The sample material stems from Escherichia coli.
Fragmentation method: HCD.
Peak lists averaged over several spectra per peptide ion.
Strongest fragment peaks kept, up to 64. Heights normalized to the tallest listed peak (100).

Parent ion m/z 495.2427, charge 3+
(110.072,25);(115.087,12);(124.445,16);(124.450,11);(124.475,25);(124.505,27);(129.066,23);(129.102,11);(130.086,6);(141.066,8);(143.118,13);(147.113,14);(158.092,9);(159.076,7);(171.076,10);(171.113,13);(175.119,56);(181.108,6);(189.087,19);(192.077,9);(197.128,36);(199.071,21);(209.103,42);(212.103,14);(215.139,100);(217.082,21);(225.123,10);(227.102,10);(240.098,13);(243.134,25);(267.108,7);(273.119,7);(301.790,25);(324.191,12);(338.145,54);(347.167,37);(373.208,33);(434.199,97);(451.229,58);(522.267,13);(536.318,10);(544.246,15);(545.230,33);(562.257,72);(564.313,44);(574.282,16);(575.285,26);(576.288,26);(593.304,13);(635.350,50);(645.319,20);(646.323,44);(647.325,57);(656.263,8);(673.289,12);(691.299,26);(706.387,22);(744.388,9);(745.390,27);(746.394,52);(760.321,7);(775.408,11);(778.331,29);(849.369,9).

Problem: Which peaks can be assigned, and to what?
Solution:
* 175.119 = y1
* 347.167 = y3
* 434.199 = y4
* 562.257 = y5
* 691.299 = y6
* 778.331 = y7
* 849.369 = y8
* 209.103 = b2
* 338.145 = b3
* 451.229 = b4
* 564.313 = b5
* 635.350 = b6
* 706.387 = b7
* 158.092 = y1-NH3
* 273.119 = y2-NH3
* 544.246 = y5-H2O
* 545.230 = y5-NH3
* 673.289 = y6-H2O
* 760.321 = y7-H2O
* 775.408 = b8-H2O
* 181.108 = a2
* 536.318 = a5
* 141.066 = internal AS-H2O
* 159.076 = internal AS
* 189.087 = internal SE-CO
* 199.071 = internal SE-H2O
* 215.139 = internal EL-CO
* 217.082 = internal SE
* 225.123 = internal EL-H2O
* 243.134 = internal EL
* 267.108 = internal HE
* 110.072 = Imm-H

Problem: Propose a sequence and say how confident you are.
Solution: AHELIAASEQSGDR
Assignment confidence: 0.99

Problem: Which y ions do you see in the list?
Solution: y1, y3, y4, y5, y6, y7 and y8.